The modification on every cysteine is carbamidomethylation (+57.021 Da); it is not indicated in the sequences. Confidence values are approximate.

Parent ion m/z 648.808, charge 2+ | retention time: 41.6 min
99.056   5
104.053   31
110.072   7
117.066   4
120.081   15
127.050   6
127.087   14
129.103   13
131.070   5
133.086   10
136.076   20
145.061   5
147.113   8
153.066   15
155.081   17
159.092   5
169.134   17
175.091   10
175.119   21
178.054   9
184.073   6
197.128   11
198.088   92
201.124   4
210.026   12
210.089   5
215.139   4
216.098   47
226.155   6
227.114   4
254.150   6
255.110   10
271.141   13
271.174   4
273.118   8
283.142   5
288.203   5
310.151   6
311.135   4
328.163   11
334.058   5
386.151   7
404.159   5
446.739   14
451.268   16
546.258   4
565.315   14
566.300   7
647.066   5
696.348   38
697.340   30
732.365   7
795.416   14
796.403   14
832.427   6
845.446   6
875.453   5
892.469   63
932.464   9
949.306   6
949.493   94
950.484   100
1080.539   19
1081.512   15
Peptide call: GSAMGPVMNYLR at M+1
Estimated confidence: high
Other candidates: none in contention
Theoretical neutral mass: 1294.6162 Da | Share of listed intensity explained: 60% | Source protein: Coilin (COIL, Q8RWK8) | Species: Arabidopsis thaliana | Observed mass: 1295.601 Da (M+1 peak) | Stretches of unproven order: G1-S2
Fragment matches: y8+ (949.493), b3-H2O+ (198.088), y7+ (892.469), b3+ (216.098), y5+ (696.348), imm M (104.053), y1+ (175.119), imm Y (136.076), y9+ (1080.539), int(GP) (155.081), int(PV-CO) (169.134), y3+ (451.268), y6+ (795.416), int(GP-CO) (127.087), y4+ (565.315), y7++ (446.739), int(PV) (197.128), y8-NH3+ (932.464), b5-H2O+ (386.151), int(GPV) (254.150), b2-H2O+ (127.050), b2+ (145.061), y2+ (288.203), b5+ (404.159), y7-NH3+ (875.453), y2-NH3+ (271.174), a2+ (117.066)

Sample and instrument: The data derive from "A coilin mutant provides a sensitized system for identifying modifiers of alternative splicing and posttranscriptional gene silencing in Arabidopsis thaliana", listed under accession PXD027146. In terms of species, the sample is from Arabidopsis thaliana. Recorded for this sample: strain: Col-0; material: seedlings; time: 2 weeks old. Protease: trypsin. Instrument used: Q Exactive. Fragmentation used: HCD.